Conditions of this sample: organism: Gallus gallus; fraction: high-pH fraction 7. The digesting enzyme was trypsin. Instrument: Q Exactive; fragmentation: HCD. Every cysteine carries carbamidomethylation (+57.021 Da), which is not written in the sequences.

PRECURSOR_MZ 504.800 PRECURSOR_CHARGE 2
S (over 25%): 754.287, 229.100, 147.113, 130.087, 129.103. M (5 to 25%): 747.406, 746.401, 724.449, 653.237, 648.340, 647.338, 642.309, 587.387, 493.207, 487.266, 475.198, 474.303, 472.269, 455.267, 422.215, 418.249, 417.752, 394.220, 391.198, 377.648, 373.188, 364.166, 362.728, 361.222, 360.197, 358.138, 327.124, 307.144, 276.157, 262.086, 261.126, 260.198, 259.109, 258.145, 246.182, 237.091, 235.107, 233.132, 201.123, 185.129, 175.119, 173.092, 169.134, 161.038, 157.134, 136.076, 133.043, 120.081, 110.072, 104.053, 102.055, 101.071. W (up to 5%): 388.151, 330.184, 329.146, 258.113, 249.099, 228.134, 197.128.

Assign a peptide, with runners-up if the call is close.
VGQHILSVR
Match confidence: 99%
Alternatives: -

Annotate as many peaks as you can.
101.071	Q immonium
110.072	H immonium
129.103	a2
175.119	y1
361.222	y3
362.728	y6++
394.220	a4
418.249	y7-NH3++
422.215	b4
455.267	y8++
474.303	y4
587.387	y5
724.449	y6

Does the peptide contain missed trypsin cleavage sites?
No.

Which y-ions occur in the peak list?
y1, y3, y4, y5, y6 and y8.